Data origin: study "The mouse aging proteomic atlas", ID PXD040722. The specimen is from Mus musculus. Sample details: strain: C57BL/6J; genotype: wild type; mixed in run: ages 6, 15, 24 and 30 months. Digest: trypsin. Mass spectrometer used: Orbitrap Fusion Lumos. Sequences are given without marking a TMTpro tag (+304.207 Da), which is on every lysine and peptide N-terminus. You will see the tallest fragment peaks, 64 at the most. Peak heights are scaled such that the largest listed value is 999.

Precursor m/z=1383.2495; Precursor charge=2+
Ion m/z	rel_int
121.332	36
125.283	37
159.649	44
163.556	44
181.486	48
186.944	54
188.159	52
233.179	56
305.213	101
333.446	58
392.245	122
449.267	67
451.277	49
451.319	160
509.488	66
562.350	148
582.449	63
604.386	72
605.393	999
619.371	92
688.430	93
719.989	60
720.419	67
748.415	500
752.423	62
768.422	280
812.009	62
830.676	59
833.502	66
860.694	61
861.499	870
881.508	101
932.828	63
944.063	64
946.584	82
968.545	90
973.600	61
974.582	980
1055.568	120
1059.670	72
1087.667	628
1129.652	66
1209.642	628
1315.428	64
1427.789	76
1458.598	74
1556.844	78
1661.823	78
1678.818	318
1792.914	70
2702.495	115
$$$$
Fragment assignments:
mz,ion
305.213,whole tag
392.245,b1
449.267,b2
451.319,y1
562.350,b3
605.393,y3
619.371,b4
720.419,a5
748.415,b5
768.422,y4
833.502,a6
861.499,b6
881.508,y5
946.584,a7
968.545,y6
974.582,b7
1055.568,y7
1059.670,a8
1087.667,b8
1209.642,y9
1556.844,b12
1678.818,y13
Peptide: SGLGELILPENEPGSSIM(+31.99)PGK
Assignment confidence: strong, 90%
Chemical formula: C108[13C]14H203N25[15N]4O40S
Calculated monoisotopic mass: 2764.4814 Da
Mass error: +1.1 ppm
Bonds covered: 15 of 20
Protein match: Fumarate hydratase, mitochondrial (Fh, P97807)
Location: 348-368